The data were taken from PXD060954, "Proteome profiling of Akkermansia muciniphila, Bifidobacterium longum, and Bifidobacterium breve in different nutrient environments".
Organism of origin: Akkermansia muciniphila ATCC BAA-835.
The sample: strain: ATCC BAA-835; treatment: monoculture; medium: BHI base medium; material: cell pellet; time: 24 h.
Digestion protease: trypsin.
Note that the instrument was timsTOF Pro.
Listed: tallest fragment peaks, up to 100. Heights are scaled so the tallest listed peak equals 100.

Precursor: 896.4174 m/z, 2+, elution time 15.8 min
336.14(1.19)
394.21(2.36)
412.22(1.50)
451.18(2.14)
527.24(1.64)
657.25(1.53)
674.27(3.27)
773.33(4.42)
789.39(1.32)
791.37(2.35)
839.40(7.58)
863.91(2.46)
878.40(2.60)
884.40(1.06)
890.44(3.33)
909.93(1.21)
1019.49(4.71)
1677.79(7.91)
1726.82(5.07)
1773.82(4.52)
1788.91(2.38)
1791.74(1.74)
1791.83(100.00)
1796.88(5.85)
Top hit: NPSLDM[Oxidation]VETDEEAVVK (0.90)
Elemental formula: C74H122N18O31S; Share of listed intensity explained: 79%; From protein: Uncharacterized protein (Amuc_1099, B2UR40); Location: 233-248; Residues whose order the peaks leave open: P2-L4, D10-K16
Ion assignments: 1791.83 -> p+ | 1677.79 -> y(15)+ | 839.40 -> y(15)++ | 1019.49 -> y(9)+ | 890.44 -> y(8)+ | 674.27 -> b(6)+ | 394.21 -> b(4)-H2O+ | 527.24 -> b(5)+ | 657.25 -> b(6)-NH3+ | 412.22 -> b(4)+ | 789.39 -> y(7)+